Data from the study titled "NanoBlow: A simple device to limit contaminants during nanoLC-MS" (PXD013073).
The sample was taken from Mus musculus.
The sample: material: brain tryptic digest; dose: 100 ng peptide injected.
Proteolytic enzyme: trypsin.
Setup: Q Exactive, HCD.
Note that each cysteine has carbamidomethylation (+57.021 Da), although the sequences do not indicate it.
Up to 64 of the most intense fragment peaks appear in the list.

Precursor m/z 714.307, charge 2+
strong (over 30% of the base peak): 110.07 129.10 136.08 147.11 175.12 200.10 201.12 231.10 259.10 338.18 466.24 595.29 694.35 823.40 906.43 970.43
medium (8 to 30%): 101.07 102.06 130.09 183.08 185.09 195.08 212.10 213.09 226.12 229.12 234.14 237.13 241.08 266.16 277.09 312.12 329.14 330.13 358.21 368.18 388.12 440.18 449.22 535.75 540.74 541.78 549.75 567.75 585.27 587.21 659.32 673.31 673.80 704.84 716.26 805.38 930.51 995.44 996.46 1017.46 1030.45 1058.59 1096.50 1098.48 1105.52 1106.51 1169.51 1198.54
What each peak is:
175.12 y1 +R
338.18 y2 +Y
466.24 y3 +Q
595.29 y4 +E
694.35 y5 +V
823.40 y6 +E
970.43 y7 +M[Oxidation]
1098.48 y8 +Q
549.75 y8^2+
1169.51 y9 +A
585.27 y9^2+
259.10 b2 +EE
330.13 b3 +A
449.22 y3-NH3
805.38 y6-H2O
906.43 y7-CH4SO
540.74 y8-H2O^2+
1105.52 y9-CH4SO
241.08 b2-H2O
312.12 b3-H2O
440.18 b4-H2O
587.21 b5-H2O
716.26 b6-H2O
102.06 a1
231.10 a2
200.10 internal AQ
201.12 internal EV-CO
229.12 internal EV
277.09 internal M[Oxidation]E
329.14 internal EAQ
101.07 imm(Q)
136.08 imm(Y)
Proposed sequence: EEAQM[Oxidation]EVEQYR
Assignment confidence: very high
Theoretical neutral mass: 1426.6035 Da; Share of listed intensity explained: 66%; Cleavages seen: 9 of 10; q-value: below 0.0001; Protein: V-type proton ATPase subunit G 2 (Atp6v1g2, Q9WTT4); Position in protein: 38-48; Organism: Mus musculus; Observed mass: 1426.599 Da